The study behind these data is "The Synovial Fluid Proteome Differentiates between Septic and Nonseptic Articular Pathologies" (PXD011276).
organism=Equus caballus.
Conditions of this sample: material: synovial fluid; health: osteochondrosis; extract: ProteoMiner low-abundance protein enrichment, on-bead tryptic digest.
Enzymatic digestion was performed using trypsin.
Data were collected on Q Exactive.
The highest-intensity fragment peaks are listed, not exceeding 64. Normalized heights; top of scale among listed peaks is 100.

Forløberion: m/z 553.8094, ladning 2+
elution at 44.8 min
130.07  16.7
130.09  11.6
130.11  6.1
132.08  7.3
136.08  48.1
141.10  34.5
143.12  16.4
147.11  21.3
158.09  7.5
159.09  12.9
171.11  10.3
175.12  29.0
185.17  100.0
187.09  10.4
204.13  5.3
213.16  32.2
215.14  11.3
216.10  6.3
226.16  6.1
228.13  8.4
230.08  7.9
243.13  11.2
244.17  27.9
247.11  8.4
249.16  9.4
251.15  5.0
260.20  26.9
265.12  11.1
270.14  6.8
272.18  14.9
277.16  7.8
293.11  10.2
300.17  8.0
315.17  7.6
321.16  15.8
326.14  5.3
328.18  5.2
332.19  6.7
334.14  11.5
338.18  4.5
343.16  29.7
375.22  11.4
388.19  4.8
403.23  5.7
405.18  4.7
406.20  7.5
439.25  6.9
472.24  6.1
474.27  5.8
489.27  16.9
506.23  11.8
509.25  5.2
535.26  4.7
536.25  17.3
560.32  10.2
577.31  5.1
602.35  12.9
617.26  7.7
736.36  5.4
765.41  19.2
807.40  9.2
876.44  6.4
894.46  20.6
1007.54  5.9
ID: VLEYLNDLK (prob. 99%)
Modifications: none
Elemental formula: C51H83N11O16
Calculated mass: 1105.6019 Da
Mass error: +2.1 ppm
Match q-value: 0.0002
From protein: Multiple inositol polyphosphate phosphatase 1 (MINPP1, A0A9L0TIY7)
Protein positions: 313-321
Species: Equus caballus
Precursor neutral mass: 1105.604 Da
Stretches of unproven order: none
Interpreted peaks:
130.07  16.7 none
130.09  11.6 y1-NH3
130.11  6.1 none
132.08  7.3 none
136.08  48.1 immonium Y
141.10  34.5 none
143.12  16.4 none
147.11  21.3 y1
158.09  7.5 none
159.09  12.9 none
171.11  10.3 none
175.12  29.0 none
185.17  100.0 a2
187.09  10.4 none
204.13  5.3 none
213.16  32.2 b2
215.14  11.3 none
216.10  6.3 none
226.16  6.1 none
228.13  8.4 none
230.08  7.9 none
243.13  11.2 none
244.17  27.9 none
247.11  8.4 none
249.16  9.4 none
251.15  5.0 none
260.20  26.9 y2
265.12  11.1 none
270.14  6.8 none
272.18  14.9 none
277.16  7.8 none
293.11  10.2 none
300.17  8.0 none
315.17  7.6 none
321.16  15.8 none
326.14  5.3 none
328.18  5.2 none
332.19  6.7 none
334.14  11.5 none
338.18  4.5 none
343.16  29.7 int. LND
375.22  11.4 y3
388.19  4.8 int. LEY-H2O
403.23  5.7 none
405.18  4.7 none
406.20  7.5 int. LEY
439.25  6.9 none
472.24  6.1 y4-NH3
474.27  5.8 none
489.27  16.9 y4
506.23  11.8 int. YLND
509.25  5.2 none
535.26  4.7 none
536.25  17.3 none
560.32  10.2 none
577.31  5.1 none
602.35  12.9 y5
617.26  7.7 none
736.36  5.4 none
765.41  19.2 y6
807.40  9.2 none
876.44  6.4 y7-H2O
894.46  20.6 y7
1007.54  5.9 y8